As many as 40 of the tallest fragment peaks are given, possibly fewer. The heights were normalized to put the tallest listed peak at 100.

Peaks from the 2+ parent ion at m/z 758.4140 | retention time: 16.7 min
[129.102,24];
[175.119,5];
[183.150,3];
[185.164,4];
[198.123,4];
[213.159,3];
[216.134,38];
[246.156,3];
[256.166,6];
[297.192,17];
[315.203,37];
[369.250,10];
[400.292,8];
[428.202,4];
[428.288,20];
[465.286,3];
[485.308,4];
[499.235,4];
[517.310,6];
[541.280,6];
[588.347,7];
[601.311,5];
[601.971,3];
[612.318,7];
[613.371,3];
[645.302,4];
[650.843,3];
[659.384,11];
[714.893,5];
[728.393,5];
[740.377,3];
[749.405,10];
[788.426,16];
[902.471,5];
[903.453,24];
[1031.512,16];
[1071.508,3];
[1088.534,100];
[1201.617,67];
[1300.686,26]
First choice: SKVIGQDEAASAIAR
Confidence: confident, 99%
Close rivals: none found
Mods: none
Formula: C63H110N20O23
Explained intensity: 86%
Bond coverage: 12 of 14
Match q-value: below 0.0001
Protein: ATPase AAA-2 domain protein (Amuc_0059, B2ULB6)
Residues: 537-551
Order not shown by the fragments: S11-I13
Fragment assignments: [(175.119, "y1+"), (246.156, "y2+"), (517.310, "y5+"), (588.347, "y6+"), (659.384, "y7+"), (788.426, "y8+"), (903.453, "y9+"), (1031.512, "y10+"), (1088.534, "y11+"), (1201.617, "y12+"), (601.311, "y12++"), (1300.686, "y13+"), (650.843, "y13++"), (714.893, "y14++"), (216.134, "b2+"), (315.203, "b3+"), (428.288, "b4+"), (485.308, "b5+"), (613.371, "b6+"), (728.393, "b7+"), (1071.508, "y11-NH3+"), (198.123, "b2-H2O+"), (297.192, "b3-H2O+"), (400.292, "a4+"), (749.405, "prec-H2O++"), (185.164, "VI-CO internal"), (213.159, "VI internal"), (256.166, "AIA internal")]

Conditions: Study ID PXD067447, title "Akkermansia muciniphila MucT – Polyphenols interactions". The sample originates from Akkermansia muciniphila ATCC BAA-835. Cell pellets lysed by sonication in Tris buffer, proteins reduced, alkylated and trypsin digested; peptides analysed by nanoLC-MS/MS on an nLC1000 with an Orbitrap Exploris 480. The proteins had been digested by trypsin. Fragmentation was carried out by HCD, with Orbitrap Exploris 480 as the instrument.